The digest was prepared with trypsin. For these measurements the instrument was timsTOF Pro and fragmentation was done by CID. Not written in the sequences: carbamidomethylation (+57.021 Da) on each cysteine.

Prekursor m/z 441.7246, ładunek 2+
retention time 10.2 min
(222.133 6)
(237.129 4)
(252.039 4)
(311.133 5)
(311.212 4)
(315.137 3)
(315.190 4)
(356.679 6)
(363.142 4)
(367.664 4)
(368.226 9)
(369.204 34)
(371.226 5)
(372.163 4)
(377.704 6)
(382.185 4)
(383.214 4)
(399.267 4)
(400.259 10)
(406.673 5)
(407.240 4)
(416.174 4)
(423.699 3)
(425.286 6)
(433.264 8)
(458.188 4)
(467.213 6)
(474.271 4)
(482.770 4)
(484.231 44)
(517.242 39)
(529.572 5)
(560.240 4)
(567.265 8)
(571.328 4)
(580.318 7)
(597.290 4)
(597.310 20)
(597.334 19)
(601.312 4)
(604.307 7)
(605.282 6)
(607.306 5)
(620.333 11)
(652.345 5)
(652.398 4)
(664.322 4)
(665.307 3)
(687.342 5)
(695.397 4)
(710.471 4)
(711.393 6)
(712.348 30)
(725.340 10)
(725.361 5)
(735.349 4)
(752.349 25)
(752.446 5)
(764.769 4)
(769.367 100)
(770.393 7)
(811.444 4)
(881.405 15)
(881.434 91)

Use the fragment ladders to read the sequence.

The precursor ion at m/z 441.7246 carries charge 2+, so its neutral mass is 881.435 Da.

y series, reading in from the C-terminus, initial value water plus a proton (19.018):
y? 369.204: +350.186 = a gap, left open
y? 484.231: +115.027 = D
y? 597.310: +113.079 = L/I
y? 712.348: +115.038 = D
y? 769.367: +57.019 = G
Last y ion to MH+: 113.07 = L/I

Together the steps give LGDLD[gap 350.186], with each open stretch written as its mass. Leu and Ile weigh the same, so both are written L.

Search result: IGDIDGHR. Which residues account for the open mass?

GHR weighs 350.181, for the gap of 350.186.
Whole peptide: calculated 881.436 Da, measured 881.435.

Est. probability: 98%
Peak annotations: 356.679 [y(6)(2+)] | 369.204 [y(3)] | 467.213 [y(4)-NH3] | 484.231 [y(4)] | 597.310 [y(5)] | 712.348 [y(6)] | 752.349 [y(7)-NH3] | 769.367 [y(7)]